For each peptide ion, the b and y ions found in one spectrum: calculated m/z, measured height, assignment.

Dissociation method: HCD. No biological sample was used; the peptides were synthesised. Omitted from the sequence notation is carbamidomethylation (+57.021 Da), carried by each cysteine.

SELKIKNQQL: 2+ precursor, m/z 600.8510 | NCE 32
132.102 (8) "y1"
217.082 (100) "b2"
260.160 (13) "y2"
330.166 (21) "b3"
388.219 (4) "y3"
407.245 (3) "b7++"
436.272 (11) "y7++"
458.261 (13) "b4"
471.274 (16) "b8++"
492.814 (31) "y8++"
502.262 (7) "y4"
535.304 (14) "b9++"
571.345 (34) "b5"
630.357 (34) "y5"
699.440 (6) "b6"
743.441 (53) "y6"
813.483 (7) "b7"
871.536 (36) "y7"
941.541 (10) "b8"
984.620 (16) "y8"

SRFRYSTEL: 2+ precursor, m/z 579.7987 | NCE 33
132.102 (36) "y1"
244.140 (19) "b2"
261.145 (9) "y2"
274.159 (20) "b4++"
355.690 (8) "b5++"
362.192 (5) "y3"
399.206 (9) "b6++"
449.224 (5) "y4"
449.730 (11) "b7++"
514.251 (100) "b8++"
536.283 (7) "y8++"
547.310 (8) "b4"
768.389 (8) "y6"
915.457 (56) "y7"

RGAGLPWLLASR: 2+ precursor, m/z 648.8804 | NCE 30
175.119 (86) "y1"
426.248 (37) "b8++"
455.272 (20) "b5"
482.790 (19) "b9++"
738.405 (42) "b7"
842.488 (60) "y7"
851.489 (64) "b8"
964.573 (43) "b9"
1035.610 (31) "b10"
1122.642 (42) "b11"
1140.652 (100) "y11"

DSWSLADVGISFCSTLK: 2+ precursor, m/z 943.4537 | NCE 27
147.113 (3) "y1"
389.146 (3) "b3"
448.277 (10) "y4"
476.178 (15) "b4"
589.262 (9) "b5"
608.307 (4) "y5"
660.299 (9) "b6"
755.376 (6) "y6"
775.326 (10) "b7"
842.408 (41) "y7"
874.394 (13) "b8"
931.416 (5) "b9"
955.492 (14) "y8"
1012.513 (100) "y9"
1111.582 (24) "y10"
1226.609 (45) "y11"
1297.646 (59) "y12"
1410.730 (12) "y13"
1497.762 (17) "y14"

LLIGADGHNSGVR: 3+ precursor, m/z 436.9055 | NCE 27
175.119 (3) "y1"
227.175 (25) "b2"
274.187 (1) "y2"
331.209 (2) "y3"
335.175 (5) "y6++"
340.259 (1) "b3"
363.686 (9) "y7++"
418.241 (5) "y4"
421.199 (13) "y8++"
456.718 (15) "y9++"
485.228 (94) "y10++"
532.284 (13) "y5"
541.771 (100) "y11++"
598.313 (12) "y12++"
669.343 (5) "y6"
726.364 (9) "y7"
841.391 (6) "y8"
912.428 (2) "y9"
969.450 (9) "y10"

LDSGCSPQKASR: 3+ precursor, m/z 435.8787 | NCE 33
175.119 (18) "y1"
229.118 (20) "b2"
262.151 (14) "y2"
333.188 (23) "y3"
343.701 (28) "y6++"
387.217 (20) "y7++"
461.283 (12) "y4"
467.232 (26) "y8++"
495.743 (29) "y9++"
539.259 (100) "y10++"
596.772 (78) "y11++"
686.394 (81) "y6"
773.426 (44) "y7"
933.457 (10) "y8"